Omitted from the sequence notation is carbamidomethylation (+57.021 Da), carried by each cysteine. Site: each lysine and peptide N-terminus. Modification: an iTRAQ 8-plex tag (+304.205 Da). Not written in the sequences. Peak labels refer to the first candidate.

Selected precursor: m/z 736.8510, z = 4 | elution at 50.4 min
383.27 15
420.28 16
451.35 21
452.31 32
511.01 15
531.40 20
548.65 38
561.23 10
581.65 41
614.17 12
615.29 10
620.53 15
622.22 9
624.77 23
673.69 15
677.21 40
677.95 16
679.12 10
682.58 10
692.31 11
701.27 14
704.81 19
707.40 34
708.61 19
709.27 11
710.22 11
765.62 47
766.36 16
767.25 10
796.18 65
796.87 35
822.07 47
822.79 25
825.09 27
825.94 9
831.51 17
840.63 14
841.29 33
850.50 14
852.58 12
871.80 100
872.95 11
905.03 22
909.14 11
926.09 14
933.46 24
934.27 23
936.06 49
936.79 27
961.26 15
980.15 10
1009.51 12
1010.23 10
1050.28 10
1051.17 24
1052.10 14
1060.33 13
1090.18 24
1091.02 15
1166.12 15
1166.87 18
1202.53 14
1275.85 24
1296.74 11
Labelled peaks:
mz,ion
452.31,y4+
710.22,y6+
1202.53,y10+
709.27,b10++
822.79,b12++
871.80,b13++
936.79,b14++
1010.23,b15++
1275.85,b20++
692.31,y6-H2O+
Likeliest peptide: ARENPSEEAQNLVEFTDEEGYGR
Chance of being right: 0.99
Other contenders: none found
Formula: C117[13C]7H190N35[15N]O47; Monoisotopic mass: 2943.3789 Da; Precursor error: -1.4 ppm; Bond coverage: 8 of 22; Measured neutral mass: 2943.375 Da; Order not fixed by the main ion series: A1-Q10, N11-L12, T16-D17, Y21-R23

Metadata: Material from Rattus rattus was analysed. Recorded for this sample: material: INS-1E insulinoma cells; strain: INS-1E. The digest was prepared with trypsin. Spectra were acquired by CID fragmentation; the instrument was LTQ Orbitrap Velos. Fragment m/z values are accurate only to about 0.5.